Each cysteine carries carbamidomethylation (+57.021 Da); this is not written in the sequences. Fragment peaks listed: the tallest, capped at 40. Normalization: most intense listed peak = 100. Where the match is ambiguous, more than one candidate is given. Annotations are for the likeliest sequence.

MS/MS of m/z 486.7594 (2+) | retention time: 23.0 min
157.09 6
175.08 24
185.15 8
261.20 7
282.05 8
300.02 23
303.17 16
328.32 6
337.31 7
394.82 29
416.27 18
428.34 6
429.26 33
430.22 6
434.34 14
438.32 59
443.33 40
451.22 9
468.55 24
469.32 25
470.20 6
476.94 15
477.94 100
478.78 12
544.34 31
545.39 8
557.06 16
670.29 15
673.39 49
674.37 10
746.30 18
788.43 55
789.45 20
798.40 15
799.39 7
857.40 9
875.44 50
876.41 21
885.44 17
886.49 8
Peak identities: 175.08 y1, 303.17 y2, 416.27 y3, 544.34 y4, 673.39 y5, 337.31 y5++, 788.43 y6, 394.82 y6++, 875.44 y7, 438.32 y7++, 185.15 b2, 300.02 b3, 557.06 b5, 670.29 b6, 798.40 b7, 328.32 y5-H2O++, 857.40 y7-H2O, 282.05 b3-H2O, 429.26 b4 or y7-H2O++, 477.94 p-H2O++, 545.39 y4 iso1, 674.37 y5 iso1, 789.45 y6 iso1, 799.39 b7 iso1, 876.41 y7 iso1
Proposed peptide: PSDEQIKR
Certainty: 99%
Error: +0.7 ppm
Intensity explained: 75%
Backbone bonds with an ion: 7 of 7
Taxon: Mycobacterium tuberculosis
Observed mass: 971.504 Da
Peptide ends: one end was not made by the enzyme

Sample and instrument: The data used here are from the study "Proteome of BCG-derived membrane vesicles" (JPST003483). The sample comes from Mycobacterium tuberculosis variant bovis BCG. Sample details: strain: BCG; material: membrane vesicles; extract: SDS-PAGE in-gel tryptic digest. The proteins were cleaved with trypsin. Source instrument: LTQ Orbitrap Velos Pro. Expect fragment mass errors of up to 0.5 m/z.